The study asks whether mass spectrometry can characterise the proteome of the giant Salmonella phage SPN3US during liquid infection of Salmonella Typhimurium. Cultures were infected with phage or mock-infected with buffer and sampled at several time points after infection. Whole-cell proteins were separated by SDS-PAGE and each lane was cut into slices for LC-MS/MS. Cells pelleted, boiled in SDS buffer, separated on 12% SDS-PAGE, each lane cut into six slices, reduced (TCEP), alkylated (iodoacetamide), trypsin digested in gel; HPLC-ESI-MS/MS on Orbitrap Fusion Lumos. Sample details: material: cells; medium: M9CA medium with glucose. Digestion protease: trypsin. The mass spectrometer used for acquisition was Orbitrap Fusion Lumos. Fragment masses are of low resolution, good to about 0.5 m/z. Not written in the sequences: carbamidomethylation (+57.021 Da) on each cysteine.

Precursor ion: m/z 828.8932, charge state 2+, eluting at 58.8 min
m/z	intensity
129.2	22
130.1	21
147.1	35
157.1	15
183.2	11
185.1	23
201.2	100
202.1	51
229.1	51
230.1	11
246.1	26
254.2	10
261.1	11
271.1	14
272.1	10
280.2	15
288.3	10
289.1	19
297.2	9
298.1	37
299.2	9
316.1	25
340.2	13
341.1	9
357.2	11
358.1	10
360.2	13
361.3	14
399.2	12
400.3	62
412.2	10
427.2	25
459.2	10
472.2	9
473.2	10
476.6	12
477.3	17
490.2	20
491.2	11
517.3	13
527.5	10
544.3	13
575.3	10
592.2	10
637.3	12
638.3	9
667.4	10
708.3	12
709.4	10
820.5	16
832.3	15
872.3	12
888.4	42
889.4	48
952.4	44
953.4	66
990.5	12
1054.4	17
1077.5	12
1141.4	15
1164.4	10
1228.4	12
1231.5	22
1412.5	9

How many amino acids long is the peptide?
A total of 15 residues.

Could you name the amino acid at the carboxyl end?
K = lysine.

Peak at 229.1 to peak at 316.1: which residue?
The gap amounts to 87.0; the matching residue is serine (S) at residue mass 87.0.

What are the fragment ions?
y1 at 147.1; a2 at 201.2; b2 at 229.1; a3 at 288.3; b3-H2O at 298.1; b3 at 316.1; y3 at 361.3; b4-H2O at 412.2; y8++ at 476.6; y4 at 490.2; b5 at 517.3; y9++ at 527.5; y5 at 637.3; y6 at 708.3; y8 at 952.4

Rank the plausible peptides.
- DLSNSSTPM[Oxidation]AFETLK (99%)

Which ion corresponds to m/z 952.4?
mz=952.4; ion=y8; description=the last 8 residues (PMAFETLK), charge 1+

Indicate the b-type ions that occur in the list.
b2, b3 and b5.

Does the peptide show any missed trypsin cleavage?
The peptide contains none.